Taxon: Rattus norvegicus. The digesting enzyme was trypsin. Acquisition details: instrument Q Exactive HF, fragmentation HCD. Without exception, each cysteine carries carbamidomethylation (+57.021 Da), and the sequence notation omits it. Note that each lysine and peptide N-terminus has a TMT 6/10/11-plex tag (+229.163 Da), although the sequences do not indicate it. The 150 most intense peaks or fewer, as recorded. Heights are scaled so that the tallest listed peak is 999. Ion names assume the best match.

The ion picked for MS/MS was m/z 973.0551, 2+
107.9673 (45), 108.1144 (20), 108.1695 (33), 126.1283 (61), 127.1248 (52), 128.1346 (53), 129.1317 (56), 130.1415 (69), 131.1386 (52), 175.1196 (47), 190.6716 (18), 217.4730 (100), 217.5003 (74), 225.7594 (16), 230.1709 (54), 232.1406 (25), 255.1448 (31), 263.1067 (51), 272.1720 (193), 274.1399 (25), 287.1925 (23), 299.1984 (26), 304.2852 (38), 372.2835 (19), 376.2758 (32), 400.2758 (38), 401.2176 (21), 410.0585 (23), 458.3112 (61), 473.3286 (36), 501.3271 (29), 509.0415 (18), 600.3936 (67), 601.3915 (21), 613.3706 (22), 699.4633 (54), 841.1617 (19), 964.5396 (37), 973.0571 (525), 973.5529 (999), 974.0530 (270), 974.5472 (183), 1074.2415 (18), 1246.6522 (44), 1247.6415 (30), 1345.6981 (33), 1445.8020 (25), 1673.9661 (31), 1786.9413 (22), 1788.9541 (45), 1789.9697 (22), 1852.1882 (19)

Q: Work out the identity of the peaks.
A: p 2+ iso1 (973.55); p 2+ (973.06); p 2+ iso2 (974.05); y2 (272.17); p 2+ iso3 (974.55); tag reporter (130.14); b4 (600.39); tag reporter (126.13); tag reporter (129.13); b5 (699.46); whole tag (230.17); tag reporter (128.13); tag reporter (127.12); tag reporter (131.14); y1 (175.12); y10 (1246.65); b2 (400.28); p-NH3 2+ (964.54); a3 (473.33); y11 (1345.70); y2-NH3 (255.14); b13 (1673.97); b3 (501.33); b11 (1445.80); b1 (287.19); y5 (613.37); y3 (401.22); b4 iso1 (601.39); a2 (372.28)

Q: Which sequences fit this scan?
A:
1. GLTVVQTFQELVEPR - 0.99

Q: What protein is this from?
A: Farnesyl pyrophosphate synthase (Fdps, P05369), residues 61 to 75; it is shared, with other genes numbering 1.